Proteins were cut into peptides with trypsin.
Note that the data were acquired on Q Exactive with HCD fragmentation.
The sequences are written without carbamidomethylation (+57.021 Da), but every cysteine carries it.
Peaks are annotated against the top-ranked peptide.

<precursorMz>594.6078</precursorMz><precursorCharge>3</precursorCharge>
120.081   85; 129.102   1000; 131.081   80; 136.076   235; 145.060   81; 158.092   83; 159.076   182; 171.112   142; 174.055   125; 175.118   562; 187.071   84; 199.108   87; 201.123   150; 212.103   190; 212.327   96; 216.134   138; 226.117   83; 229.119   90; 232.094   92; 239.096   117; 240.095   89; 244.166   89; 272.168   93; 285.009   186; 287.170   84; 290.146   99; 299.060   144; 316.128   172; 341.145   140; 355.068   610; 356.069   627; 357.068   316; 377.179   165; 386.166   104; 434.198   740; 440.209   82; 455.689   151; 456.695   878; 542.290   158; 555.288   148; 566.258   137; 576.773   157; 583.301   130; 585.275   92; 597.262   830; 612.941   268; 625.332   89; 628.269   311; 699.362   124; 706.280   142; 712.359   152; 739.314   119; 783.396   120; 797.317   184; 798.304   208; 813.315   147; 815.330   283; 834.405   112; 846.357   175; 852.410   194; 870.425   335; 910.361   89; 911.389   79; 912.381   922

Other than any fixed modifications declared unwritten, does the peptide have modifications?
Yes, record dioxidation on W12.

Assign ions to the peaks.
ion	m/z
a2	131.08
Imm-Y	136.08
int. SG	145.06
y1-NH3	158.09
b2	159.08
int. PT-CO	171.11
y1	175.12
int. PT	199.11
int. SK	216.13
int. SGS	232.09
b3	287.17
y2	290.15
int. PW(diox)	316.13
y3	377.18
y4	434.20
int. PTGPS	440.21
y7++	456.70
b6	542.29
y5	597.26
y14-H2O++	739.31
b9	783.40
y6-H2O	797.32
y6-NH3	798.30
y6	815.33
b10-H2O	852.41
b10	870.43
y7	912.38

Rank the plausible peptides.
ASKPTGPSGSPW(diox)YGSDR - probable, 90%

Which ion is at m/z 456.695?
m/z 456.695 is due to y7++, that is, the last 7 residues (PWYGSDR), charge 2+.

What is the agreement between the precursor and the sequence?
0.0 ppm, based on a calculated m/z of 594.6078.